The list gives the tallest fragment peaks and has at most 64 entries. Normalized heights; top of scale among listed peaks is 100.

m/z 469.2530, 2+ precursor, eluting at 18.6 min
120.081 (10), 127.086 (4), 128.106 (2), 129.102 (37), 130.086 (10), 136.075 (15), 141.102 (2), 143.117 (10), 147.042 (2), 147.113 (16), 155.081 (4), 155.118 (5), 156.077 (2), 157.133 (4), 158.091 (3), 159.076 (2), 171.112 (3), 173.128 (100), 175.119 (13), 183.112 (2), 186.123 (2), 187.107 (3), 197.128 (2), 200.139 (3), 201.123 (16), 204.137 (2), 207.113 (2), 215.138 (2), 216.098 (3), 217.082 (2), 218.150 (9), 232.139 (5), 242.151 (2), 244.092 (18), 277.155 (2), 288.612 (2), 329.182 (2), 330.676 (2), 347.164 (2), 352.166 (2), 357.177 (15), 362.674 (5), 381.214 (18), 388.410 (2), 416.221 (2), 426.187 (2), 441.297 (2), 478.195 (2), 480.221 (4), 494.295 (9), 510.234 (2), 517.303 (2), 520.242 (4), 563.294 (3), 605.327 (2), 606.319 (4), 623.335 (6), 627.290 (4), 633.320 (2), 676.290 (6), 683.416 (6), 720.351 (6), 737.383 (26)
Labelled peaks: y(1) = 147.113; y(2) = 218.150; y(3) = 381.214; y(4) = 494.295; y(5) = 623.335; y(6) = 737.383; b(2) = 201.123; b(6) = 720.351; y(1)-H2O = 129.102; y(1)-NH3 = 130.086; y(2)-H2O = 200.139; y(5)-H2O = 605.327; y(5)-NH3 = 606.319; b(2)-H2O = 183.112; a(2) = 173.128; int NE-CO = 216.098; int NE = 244.092; int IY = 277.155; int NEI = 357.177; int NEIY = 520.242; Imm-Y = 136.075
Possible peptides:
* TVNEIYAK 0.99
Molecular formula: C42H68N10O14
Explained intensity: 70%
Bond coverage: 6 of 7
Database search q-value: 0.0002
Neutral mass: 936.491 Da

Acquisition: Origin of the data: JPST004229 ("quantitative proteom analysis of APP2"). Source species: Arabidopsis thaliana. Proteolytic enzyme: trypsin. Instrument: Orbitrap Exploris 480; fragmentation: HCD.